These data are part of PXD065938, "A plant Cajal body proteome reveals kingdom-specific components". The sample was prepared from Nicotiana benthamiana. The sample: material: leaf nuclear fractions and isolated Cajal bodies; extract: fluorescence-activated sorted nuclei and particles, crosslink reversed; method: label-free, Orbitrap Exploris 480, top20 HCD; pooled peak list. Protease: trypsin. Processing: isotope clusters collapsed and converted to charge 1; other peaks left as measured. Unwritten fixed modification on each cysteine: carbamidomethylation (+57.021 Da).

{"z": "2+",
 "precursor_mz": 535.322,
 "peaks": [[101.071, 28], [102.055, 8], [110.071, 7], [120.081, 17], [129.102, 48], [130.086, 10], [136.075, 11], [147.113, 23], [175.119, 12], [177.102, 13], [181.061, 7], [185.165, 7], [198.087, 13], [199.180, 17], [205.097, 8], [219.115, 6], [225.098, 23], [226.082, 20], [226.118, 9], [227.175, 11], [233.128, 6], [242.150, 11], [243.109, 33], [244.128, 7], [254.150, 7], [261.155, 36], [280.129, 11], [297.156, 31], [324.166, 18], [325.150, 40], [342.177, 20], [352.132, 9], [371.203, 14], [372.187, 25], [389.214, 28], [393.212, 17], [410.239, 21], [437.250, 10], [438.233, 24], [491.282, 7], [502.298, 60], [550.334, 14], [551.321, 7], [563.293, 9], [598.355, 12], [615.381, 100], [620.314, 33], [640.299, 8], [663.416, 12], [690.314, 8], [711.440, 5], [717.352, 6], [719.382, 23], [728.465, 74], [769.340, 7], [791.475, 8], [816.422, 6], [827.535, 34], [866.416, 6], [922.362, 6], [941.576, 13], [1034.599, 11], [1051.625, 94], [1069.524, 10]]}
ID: QNVILLQNK
Assignment confidence: firm
PTMs: none; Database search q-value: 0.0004; Neutral mass: 1068.629 Da; Order not fixed by the main ion series: none
Marked peaks: 101.07 = a1; 129.10 = y1-H2O; 130.09 = y1-NH3; 147.11 = y1; 199.18 = IL-CO internal; 225.10 = b2-H2O; 226.08 = b2-NH3; 227.18 = IL internal; 242.15 = LQ internal; 243.11 = b2; 244.13 = y2-NH3; 261.16 = y2; 324.17 = b3-H2O; 325.15 = b3-NH3; 342.18 = b3; 371.20 = y3-H2O; 372.19 = y3-NH3; 389.21 = y3; 437.25 = b4-H2O; 438.23 = b4-NH3; 502.30 = y4; 550.33 = b5-H2O; 551.32 = b5-NH3; 598.36 = y5-NH3; 615.38 = y5; 663.42 = b6-H2O; 711.44 = y6-NH3; 728.47 = y6; 791.48 = b7-H2O; 827.54 = y7; 941.58 = y8